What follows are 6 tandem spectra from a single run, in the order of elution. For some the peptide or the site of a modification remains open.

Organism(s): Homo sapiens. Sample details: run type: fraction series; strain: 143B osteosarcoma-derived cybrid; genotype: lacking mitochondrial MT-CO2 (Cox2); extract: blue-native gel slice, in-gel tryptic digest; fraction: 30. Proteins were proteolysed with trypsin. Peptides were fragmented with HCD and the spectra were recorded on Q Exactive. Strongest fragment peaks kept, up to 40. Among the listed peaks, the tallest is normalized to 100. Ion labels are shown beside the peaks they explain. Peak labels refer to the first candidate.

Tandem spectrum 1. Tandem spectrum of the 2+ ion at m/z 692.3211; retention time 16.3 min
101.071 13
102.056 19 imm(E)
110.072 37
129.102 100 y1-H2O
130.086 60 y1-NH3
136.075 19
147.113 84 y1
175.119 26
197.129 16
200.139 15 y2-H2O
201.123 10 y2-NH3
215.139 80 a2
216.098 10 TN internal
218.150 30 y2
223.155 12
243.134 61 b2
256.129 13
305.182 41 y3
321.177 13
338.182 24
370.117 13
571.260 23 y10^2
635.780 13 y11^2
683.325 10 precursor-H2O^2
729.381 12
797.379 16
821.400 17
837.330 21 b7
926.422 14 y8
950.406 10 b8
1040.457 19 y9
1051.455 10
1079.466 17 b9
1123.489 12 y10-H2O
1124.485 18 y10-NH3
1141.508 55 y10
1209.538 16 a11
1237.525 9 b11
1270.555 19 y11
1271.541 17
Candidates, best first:
1. IETNENNLESAK with a sodium ion in place of a proton (+21.982 Da); the site is not settled - 0.90
Measured neutral mass: 1382.628 Da

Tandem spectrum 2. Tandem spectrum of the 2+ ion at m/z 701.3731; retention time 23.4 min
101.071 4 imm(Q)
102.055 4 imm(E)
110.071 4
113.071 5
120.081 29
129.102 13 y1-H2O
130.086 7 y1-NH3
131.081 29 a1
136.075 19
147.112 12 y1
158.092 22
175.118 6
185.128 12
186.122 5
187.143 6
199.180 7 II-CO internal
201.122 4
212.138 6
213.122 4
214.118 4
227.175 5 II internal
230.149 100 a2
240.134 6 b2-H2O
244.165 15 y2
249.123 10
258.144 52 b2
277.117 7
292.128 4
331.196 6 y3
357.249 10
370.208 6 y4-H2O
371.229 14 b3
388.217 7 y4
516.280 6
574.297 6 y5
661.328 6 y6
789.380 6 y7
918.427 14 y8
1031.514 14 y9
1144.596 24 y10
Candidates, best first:
1. (cam)-TVIIEQSWGSPK - 0.55
2. none of these - 0.45
Measured neutral mass: 1400.732 Da

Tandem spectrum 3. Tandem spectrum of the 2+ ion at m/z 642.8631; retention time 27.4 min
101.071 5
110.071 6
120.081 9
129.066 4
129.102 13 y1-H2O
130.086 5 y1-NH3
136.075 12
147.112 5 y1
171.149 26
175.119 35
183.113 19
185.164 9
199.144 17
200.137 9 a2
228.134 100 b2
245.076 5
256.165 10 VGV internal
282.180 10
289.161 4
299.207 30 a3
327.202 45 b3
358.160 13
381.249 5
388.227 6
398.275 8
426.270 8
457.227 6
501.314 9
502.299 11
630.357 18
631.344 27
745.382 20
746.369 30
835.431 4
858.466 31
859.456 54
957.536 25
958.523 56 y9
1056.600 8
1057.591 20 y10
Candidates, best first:
1. (cam)-GIVGVENVAELK - 0.40
2. none of these - 0.60
Measured neutral mass: 1283.712 Da

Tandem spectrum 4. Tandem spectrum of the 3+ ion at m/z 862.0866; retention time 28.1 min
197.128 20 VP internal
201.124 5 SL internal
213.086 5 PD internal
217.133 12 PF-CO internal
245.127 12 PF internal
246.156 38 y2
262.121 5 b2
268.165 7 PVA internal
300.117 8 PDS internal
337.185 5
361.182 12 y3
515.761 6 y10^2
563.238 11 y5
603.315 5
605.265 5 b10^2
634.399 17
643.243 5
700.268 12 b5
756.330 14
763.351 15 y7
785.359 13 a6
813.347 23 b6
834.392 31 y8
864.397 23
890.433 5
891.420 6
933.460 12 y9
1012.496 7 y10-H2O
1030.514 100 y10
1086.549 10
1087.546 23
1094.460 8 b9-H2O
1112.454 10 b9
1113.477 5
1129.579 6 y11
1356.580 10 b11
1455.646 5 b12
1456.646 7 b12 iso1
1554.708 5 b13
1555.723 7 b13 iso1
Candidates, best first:
1. FNDEH(cam)IPDSPFVVPVASLSDDAR - 0.25
2. FNDEHIPD(cam)SPFVVPVASLSDDAR - 0.20
3. FND(cam)EHIPDSPFVVPVASLSDDAR - 0.15
4. FNDE(cam)HIPDSPFVVPVASLSDDAR - 0.10
5. none of these - 0.30
The doubt is over which residue is modified.
Measured neutral mass: 2583.238 Da

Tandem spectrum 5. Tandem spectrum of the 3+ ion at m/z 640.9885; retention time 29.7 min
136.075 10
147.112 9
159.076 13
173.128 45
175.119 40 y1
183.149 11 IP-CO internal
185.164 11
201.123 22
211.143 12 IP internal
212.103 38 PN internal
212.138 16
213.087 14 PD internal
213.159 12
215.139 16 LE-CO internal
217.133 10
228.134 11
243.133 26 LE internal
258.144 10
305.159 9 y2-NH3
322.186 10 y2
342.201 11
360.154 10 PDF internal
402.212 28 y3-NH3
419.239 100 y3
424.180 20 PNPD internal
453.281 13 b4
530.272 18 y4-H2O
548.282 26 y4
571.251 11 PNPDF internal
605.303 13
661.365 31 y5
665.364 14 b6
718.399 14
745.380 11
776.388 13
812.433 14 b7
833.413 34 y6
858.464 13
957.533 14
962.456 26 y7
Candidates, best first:
1. KIPNPDFFED(cam)LEPFR - 0.50
2. KIPNPDFFE(cam)DLEPFR - 0.20
3. none of these - 0.30
The doubt is over which residue is modified.
Measured neutral mass: 1919.944 Da

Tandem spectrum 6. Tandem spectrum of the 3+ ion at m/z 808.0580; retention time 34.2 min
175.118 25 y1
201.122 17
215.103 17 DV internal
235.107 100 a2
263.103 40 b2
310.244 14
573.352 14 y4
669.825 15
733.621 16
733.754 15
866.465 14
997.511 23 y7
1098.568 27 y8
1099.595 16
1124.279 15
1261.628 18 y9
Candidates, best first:
1. DFELDVLEEAYTTEH(cam)WLVR - 0.25
2. DFELDVLEEAYTTE(cam)HWLVR - 0.10
3. none of these - 0.65
The doubt is over which residue is modified.
Measured neutral mass: 2421.152 Da